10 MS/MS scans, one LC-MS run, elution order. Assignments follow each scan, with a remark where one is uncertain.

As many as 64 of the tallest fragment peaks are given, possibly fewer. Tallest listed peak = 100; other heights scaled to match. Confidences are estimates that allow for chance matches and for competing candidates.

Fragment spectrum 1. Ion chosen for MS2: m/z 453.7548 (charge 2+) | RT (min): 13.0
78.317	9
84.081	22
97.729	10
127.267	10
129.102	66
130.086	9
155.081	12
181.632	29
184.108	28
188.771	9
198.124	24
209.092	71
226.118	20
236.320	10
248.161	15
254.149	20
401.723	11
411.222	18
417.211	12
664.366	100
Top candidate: unknown

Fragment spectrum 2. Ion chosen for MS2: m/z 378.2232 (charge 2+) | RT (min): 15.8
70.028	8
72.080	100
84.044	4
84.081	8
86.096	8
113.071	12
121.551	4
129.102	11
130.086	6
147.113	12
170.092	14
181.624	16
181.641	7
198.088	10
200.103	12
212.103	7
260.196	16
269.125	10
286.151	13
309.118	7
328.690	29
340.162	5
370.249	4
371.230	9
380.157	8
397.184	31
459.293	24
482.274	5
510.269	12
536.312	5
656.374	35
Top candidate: none found

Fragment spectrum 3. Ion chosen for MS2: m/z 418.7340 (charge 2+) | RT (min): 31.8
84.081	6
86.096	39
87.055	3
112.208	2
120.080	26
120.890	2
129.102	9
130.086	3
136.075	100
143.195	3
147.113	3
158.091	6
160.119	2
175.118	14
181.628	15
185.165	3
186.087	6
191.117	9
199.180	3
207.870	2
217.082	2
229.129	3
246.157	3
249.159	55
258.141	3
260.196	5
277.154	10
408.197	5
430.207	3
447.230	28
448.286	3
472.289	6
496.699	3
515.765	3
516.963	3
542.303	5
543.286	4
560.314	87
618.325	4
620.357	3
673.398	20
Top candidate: YLLSNAR - fairly confident
Mods: none
Explained intensity: 75%
Bonds covered: 5 of 6
Annotation: 86.10 [imm(L/I)]; 87.06 [imm(N)]; 136.08 [imm(Y)]; 158.09 [y1-NH3]; 175.12 [y1]; 186.09 [NA internal]; 229.13 [y2-NH3]; 246.16 [y2]; 249.16 [a2]; 277.15 [b2]; 430.21 [y4-NH3]; 447.23 [y4]; 542.30 [y5-H2O]; 543.29 [y5-NH3]; 560.31 [y5]; 673.40 [y6]

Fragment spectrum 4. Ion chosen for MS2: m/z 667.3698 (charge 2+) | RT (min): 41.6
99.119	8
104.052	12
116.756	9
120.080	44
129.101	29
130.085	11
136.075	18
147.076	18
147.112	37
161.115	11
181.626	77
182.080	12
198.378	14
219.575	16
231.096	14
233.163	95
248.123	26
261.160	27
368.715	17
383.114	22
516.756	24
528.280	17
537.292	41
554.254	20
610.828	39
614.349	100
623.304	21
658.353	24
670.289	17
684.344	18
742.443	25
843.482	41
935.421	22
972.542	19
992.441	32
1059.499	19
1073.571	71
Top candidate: LFTETKPEAGLK - confident
Mods: none
Explained intensity: 57%
Bonds covered: 7 of 11
Annotation: 120.08 [imm(F)]; 129.10 [y1-H2O]; 130.09 [y1-NH3]; 147.11 [y1]; 231.10 [TE internal]; 233.16 [a2]; 261.16 [b2]; 528.28 [y10-H2O++]; 537.29 [y10++]; 610.83 [y11++]; 614.35 [y6]; 742.44 [y7]; 843.48 [y8]; 972.54 [y9]; 1073.57 [y10]

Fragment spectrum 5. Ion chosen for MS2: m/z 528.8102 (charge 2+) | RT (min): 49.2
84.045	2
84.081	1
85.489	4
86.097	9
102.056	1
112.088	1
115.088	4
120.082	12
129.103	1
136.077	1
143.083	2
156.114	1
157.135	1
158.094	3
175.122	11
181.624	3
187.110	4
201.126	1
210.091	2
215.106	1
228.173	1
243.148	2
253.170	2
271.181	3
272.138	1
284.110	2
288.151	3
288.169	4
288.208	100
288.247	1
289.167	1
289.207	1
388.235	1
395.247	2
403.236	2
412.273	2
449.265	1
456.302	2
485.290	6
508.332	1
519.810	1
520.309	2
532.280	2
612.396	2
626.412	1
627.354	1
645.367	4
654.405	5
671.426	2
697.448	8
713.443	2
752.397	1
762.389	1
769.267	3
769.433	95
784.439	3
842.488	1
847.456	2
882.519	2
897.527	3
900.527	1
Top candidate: RDVIVADLR - tentative
Annotation: 86.10 [imm(L/I)]; 112.09 [imm(R-NH3)]; 158.09 [y1-NH3]; 175.12 [y1]; 187.11 [DV-CO internal]; 215.11 [DV internal]; 271.18 [y2-NH3]; 272.14 [b2]; 288.21 [y2]; 403.24 [y3]; 519.81 [precursor-H2O++]; 520.31 [precursor-NH3++]; 626.41 [a6]; 654.41 [b6]; 769.43 [b7]; 882.52 [b8]; 900.53 [y8]

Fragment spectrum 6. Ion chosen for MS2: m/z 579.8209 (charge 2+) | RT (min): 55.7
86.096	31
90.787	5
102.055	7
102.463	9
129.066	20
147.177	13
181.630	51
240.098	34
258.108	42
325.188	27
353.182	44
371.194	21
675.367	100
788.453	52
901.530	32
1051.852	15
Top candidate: EQILGAEALSK - leaning
Annotation: 86.10 [imm(L/I)]; 102.06 [a1]; 129.07 [GA internal]; 240.10 [b2-H2O]; 258.11 [b2]; 353.18 [b3-H2O]; 371.19 [b3]; 675.37 [y7]; 788.45 [y8]; 901.53 [y9]

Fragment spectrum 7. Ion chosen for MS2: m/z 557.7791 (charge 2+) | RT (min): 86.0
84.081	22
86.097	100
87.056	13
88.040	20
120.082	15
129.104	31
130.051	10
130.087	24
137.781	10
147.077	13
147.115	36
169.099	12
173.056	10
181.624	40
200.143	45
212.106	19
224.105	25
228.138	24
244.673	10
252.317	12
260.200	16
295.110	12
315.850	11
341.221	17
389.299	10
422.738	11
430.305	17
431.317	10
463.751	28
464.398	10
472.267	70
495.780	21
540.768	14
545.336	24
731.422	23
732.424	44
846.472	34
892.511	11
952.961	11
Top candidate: DGPNWDGLLK - fairly confident
Mods: none
Explained intensity: 38%
Bonds covered: 6 of 9
Annotation: 84.08 [imm(K-NH3)]; 86.10 [imm(L/I)]; 87.06 [imm(N)]; 88.04 [a1]; 129.10 [y1-H2O]; 130.09 [y1-NH3]; 147.12 [y1]; 173.06 [b2]; 260.20 [y2]; 430.31 [y4]; 545.34 [y5]; 731.42 [y6]

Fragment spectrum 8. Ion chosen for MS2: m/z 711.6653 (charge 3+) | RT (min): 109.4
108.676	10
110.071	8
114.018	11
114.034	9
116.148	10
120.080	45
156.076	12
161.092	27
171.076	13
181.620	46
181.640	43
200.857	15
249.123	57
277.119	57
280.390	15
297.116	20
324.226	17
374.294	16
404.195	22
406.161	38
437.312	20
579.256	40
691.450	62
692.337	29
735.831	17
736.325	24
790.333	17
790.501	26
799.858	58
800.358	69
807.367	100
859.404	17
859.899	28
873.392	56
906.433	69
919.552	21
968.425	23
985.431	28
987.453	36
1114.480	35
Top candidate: none found

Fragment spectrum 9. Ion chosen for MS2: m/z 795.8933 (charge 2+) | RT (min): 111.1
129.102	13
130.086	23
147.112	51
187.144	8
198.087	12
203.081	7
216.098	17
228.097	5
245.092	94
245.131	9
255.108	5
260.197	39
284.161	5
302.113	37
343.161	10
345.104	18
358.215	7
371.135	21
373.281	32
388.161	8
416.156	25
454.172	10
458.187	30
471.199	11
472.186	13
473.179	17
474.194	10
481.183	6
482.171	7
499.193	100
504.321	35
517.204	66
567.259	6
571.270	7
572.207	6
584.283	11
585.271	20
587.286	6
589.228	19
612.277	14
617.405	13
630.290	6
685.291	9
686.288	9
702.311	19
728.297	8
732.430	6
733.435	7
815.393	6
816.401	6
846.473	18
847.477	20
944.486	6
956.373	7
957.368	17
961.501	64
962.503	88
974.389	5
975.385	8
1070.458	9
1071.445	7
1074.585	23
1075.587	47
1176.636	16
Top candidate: none found

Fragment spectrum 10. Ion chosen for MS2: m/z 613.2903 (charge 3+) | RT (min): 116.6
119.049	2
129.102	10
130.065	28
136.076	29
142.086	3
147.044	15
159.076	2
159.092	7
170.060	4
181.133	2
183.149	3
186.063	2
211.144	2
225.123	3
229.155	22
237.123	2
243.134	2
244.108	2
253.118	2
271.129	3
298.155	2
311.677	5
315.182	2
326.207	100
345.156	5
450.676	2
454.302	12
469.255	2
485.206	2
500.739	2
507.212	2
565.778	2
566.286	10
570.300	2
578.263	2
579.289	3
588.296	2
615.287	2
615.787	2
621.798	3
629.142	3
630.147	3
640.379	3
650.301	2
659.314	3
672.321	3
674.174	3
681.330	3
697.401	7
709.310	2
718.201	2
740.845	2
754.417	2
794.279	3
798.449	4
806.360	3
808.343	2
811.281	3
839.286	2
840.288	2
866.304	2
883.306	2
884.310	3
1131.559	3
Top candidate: not identified

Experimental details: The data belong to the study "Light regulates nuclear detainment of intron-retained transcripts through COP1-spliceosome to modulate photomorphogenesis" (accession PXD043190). This one is from Arabidopsis thaliana. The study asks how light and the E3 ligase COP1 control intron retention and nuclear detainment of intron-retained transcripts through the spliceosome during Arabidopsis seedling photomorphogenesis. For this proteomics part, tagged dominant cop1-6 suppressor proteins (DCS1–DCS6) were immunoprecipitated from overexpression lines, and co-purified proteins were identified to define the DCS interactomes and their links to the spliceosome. The sample: genotype: DCS2 overexpression (YFP tag); treatment: immunoprecipitation bait DCS2 (YFP tag). The enzyme used for digestion was trypsin. Recorded with HCD fragmentation (instrument: Orbitrap Fusion).